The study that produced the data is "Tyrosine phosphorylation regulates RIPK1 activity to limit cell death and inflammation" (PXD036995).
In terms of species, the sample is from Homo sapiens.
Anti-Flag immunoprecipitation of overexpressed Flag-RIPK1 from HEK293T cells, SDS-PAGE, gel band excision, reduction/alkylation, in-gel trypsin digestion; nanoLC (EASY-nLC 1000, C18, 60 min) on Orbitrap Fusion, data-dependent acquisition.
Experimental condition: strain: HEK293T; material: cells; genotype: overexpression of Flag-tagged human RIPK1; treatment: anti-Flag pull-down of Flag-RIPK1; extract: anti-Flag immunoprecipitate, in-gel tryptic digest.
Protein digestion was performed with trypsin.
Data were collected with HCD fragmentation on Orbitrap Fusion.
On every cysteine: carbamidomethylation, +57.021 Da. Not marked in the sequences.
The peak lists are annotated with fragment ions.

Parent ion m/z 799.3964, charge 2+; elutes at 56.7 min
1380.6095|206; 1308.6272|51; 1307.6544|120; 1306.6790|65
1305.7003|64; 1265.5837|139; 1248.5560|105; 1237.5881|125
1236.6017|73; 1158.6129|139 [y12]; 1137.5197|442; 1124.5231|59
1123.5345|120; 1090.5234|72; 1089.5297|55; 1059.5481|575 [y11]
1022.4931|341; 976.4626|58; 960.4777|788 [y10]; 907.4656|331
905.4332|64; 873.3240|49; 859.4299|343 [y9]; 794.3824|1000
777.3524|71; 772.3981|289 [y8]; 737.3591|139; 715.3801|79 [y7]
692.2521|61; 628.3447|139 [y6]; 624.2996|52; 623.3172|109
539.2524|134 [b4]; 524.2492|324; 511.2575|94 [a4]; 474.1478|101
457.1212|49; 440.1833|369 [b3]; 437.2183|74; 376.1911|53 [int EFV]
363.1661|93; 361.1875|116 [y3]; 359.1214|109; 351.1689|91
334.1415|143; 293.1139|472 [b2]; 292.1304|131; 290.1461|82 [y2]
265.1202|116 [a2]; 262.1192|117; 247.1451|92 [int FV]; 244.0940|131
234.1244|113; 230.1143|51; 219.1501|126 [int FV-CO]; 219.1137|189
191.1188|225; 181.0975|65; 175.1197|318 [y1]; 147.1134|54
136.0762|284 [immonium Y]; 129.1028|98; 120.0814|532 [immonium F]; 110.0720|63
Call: YEFVVTSGSPVAADR 99%
Calculated monoisotopic mass: 1596.7784 Da
Error: -0.1 ppm
Explained intensity: 45%
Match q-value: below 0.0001
Likely interfering peptide: FADQDDIGNVSFDR (2+, m/z 799.86): b2 219.1137, b3 334.1415, y3 437.2183, y4 524.2492, y5 623.3172, b6 692.2521, y6 737.3591, y7 794.3824, y8 907.4656, y9 1022.4931, y10 1137.5197, y11 1265.5837, y12 1380.6095